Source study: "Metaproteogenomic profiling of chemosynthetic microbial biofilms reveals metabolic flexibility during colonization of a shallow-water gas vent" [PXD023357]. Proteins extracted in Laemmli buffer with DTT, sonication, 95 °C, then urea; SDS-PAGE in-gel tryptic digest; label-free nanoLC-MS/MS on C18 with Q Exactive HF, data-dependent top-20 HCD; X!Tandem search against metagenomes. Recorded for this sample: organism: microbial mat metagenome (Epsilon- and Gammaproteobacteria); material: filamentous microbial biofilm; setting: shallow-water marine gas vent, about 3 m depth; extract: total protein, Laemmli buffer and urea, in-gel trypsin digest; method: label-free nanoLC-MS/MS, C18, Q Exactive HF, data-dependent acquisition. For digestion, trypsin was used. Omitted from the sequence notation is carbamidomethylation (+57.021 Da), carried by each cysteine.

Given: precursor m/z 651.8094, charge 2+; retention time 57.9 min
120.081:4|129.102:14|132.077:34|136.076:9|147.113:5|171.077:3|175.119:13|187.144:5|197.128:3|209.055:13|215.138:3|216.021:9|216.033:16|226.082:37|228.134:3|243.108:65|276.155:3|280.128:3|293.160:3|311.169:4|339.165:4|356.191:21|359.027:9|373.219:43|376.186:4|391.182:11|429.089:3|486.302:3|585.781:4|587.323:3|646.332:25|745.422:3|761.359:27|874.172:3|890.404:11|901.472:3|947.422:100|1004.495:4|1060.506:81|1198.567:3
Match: NQLGEDCIPTR
Confidence in the match: confident
PTMs: only the fixed ones
Molecular formula: C52H87N17O20S
Theoretical neutral mass: 1301.6034 Da
Matched intensity: 70%
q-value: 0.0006
Peaks accounted for:
y8+	947.422
y9+	1060.506
b2+	243.108
y3+	373.219
b2-NH3+	226.082
y6+	761.359
y5+	646.332
b3+	356.191
y1+	175.119
y7+	890.404
b3-NH3+	339.165
y10-H2O++	585.781
y4+	486.302